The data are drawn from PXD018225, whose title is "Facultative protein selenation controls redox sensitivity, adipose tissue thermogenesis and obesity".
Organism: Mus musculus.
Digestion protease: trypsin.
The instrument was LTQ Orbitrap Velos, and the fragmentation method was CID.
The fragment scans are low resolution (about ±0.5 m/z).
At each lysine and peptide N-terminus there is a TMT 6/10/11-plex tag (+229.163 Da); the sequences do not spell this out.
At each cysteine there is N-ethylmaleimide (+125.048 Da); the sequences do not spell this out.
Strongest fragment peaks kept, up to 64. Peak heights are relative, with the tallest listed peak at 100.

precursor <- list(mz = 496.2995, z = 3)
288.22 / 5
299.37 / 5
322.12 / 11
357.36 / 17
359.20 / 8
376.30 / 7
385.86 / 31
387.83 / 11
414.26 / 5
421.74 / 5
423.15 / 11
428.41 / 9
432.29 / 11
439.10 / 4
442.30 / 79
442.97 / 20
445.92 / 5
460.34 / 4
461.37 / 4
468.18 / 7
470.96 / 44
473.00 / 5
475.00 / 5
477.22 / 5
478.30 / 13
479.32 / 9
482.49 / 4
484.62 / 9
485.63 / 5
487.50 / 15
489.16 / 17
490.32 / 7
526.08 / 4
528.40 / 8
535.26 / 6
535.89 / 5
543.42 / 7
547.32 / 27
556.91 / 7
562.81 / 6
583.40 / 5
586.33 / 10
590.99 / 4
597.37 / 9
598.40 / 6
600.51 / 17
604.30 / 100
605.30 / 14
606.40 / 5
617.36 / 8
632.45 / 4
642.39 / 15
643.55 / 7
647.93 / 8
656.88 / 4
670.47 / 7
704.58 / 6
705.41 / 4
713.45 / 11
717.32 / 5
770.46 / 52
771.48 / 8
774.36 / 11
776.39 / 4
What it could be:
#1 SLIVAGLGDGSIR (99%)
Bond coverage: 8 of 12
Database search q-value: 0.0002
Protein: Regulatory-associated protein of mTOR (Rptor, Q8K4Q0)
Location: 1179-1191
Taxon: Mus musculus
Observed mass: 1485.877 Da
Order not shown by the fragments: S1-I3, G10-S11, I12-R13
Explained peaks: [(288.22, "y2+"), (359.20, "y7++"), (385.86, "b6++"), (387.83, "y8++"), (423.15, "y9++"), (432.29, "y4+"), (442.30, "b7++"), (470.96, "b8++"), (528.40, "b9++"), (543.42, "b3+"), (547.32, "y5+"), (586.33, "y12++ or y6-H2O+"), (600.51, "b11++"), (604.30, "y6+"), (605.30, "y6+ iso1"), (642.39, "b4+"), (643.55, "b4+ iso1"), (647.93, "b12-H2O++"), (713.45, "b5+"), (717.32, "y7+"), (770.46, "b6+"), (771.48, "b6+ iso1"), (774.36, "y8+")]